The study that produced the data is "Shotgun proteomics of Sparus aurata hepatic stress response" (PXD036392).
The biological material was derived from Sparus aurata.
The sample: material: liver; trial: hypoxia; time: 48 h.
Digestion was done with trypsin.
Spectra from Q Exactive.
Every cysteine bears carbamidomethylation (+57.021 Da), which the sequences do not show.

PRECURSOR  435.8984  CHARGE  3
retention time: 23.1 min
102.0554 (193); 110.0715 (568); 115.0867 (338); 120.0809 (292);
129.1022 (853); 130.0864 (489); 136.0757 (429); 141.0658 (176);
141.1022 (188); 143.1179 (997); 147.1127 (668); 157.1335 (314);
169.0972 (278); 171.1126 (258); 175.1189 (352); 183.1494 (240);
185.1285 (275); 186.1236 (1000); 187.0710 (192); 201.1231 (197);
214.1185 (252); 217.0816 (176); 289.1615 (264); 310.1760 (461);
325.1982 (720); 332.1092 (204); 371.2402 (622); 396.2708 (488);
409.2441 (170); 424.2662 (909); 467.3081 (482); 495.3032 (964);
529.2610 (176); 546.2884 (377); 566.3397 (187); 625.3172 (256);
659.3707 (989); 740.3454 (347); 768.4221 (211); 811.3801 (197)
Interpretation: RPAVAADSEVYK
Match confidence: very high
Other possibilities: none
Bond coverage: 8 of 11
Protein: PDZ and LIM domain 1 (elfin) (PDLIM1, A0A671XU00)
Position in protein: 183-194
Species: Sparus aurata
Stretches of unproven order: R1-A3, S8-E9
Assigned peaks: y1 147.1127 | y2 310.1760 | y3 409.2441 | y5 625.3172 | y6 740.3454 | y7 811.3801 | b3 325.1982 | b4 424.2662 | b5 495.3032 | b6 566.3397 | y1-H2O 129.1022 | y1-NH3 130.0864 | a4 396.2708 | a5 467.3081 | internal DSE 332.1092 | imm(E) 102.0554 | imm(Y) 136.0757